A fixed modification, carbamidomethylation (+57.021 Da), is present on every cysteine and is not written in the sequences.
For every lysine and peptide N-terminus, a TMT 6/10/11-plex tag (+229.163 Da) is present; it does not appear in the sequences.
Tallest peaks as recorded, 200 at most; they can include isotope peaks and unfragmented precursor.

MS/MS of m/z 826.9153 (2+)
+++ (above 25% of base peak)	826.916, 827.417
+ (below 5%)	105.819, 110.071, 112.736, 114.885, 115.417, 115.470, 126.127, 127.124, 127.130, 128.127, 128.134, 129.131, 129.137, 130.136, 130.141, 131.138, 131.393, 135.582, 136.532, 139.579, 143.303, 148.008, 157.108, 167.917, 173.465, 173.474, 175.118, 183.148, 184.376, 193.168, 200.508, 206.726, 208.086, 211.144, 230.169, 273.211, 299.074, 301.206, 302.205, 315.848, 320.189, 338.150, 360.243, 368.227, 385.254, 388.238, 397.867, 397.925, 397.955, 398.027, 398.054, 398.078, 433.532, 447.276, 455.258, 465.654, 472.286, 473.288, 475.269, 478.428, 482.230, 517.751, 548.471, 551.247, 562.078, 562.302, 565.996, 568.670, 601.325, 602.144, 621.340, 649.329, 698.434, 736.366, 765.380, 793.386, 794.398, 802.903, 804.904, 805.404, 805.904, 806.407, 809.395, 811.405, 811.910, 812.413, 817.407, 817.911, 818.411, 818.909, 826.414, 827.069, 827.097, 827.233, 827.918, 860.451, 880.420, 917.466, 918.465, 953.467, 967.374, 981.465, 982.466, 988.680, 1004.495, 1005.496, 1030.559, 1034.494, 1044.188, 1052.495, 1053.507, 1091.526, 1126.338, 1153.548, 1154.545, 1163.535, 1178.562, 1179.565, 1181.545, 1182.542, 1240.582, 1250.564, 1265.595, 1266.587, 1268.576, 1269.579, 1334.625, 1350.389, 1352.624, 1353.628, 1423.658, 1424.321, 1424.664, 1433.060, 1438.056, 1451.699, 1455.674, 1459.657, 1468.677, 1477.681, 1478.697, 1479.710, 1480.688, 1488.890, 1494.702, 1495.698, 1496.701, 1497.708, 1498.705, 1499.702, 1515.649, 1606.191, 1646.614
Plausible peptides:
- ASSSSSGSTAESPLR (secure, 99%)
Chemical formula: C63[13C]4H114N19[15N]O28 | Calculated mass: 1651.8216 Da | Explained intensity: 56% | Backbone bonds with an ion: 13 of 14 | Source protein: quinol--cytochrome-c reductase (CTHT_0059510, G0SES2) | Location: 28-42 | Order not shown by the fragments: P13-L14
Peaks accounted for:
p²⁺: 826.916
p-H2O²⁺: 817.911
b11: 1181.545
y4: 472.286
p-H2O²⁺ M+1: 818.411
y14: 1352.624
b12: 1268.576
tag ion: 230.169
b1: 301.206
reporter: 126.127
y3-NH3: 368.227
y1: 175.118
y14 M+1: 1353.628
reporter: 129.137
b11 M+1: 1182.542
reporter: 130.141
reporter: 131.138
reporter: 127.130
reporter: 127.124
y13: 1265.595
y11: 1091.526
reporter: 128.134
y12: 1178.562
b2: 388.238
b12 M+1: 1269.579
reporter: 129.131
b10: 1052.495
y4-NH3: 455.258
reporter: 128.127
b9: 981.465
a1: 273.211
b8: 880.420
b3: 475.269
y10: 1004.495
b4: 562.302
y12 M+1: 1179.565
y3: 385.254
b6: 736.366
y9: 917.466
a11: 1153.548
y13 M+1: 1266.587
b7: 793.386
b12-H2O: 1250.564
a12: 1240.582
y4 M+1: 473.288
b5: 649.329
y5: 601.325
b10-H2O: 1034.494
b10 M+1: 1053.507
y10 M+1: 1005.496
a11 M+1: 1154.545
b9 M+1: 982.466
p-H2O²⁺ M+2: 818.909
a5: 621.340
y9 M+1: 918.465
a2: 360.243
a3: 447.276
b11-H2O: 1163.535
y14-H2O: 1334.625
y8: 860.451
a9: 953.467
int(PL): 211.144
int(PL-CO): 183.148
y1-H2O: 157.108
reporter: 130.136

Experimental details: Sample source (organism): Thermochaetoides thermophila. The sample: strain: CGMCC 3.17990; material: mycelium; medium: CCM medium; time: 3 days growth; temperature: 30, 50 and 55 °C mixed in one TMT set; fraction: 12. The sample was digested using trypsin. Mass spectrometer: Q Exactive Plus. Fragmentation method: HCD.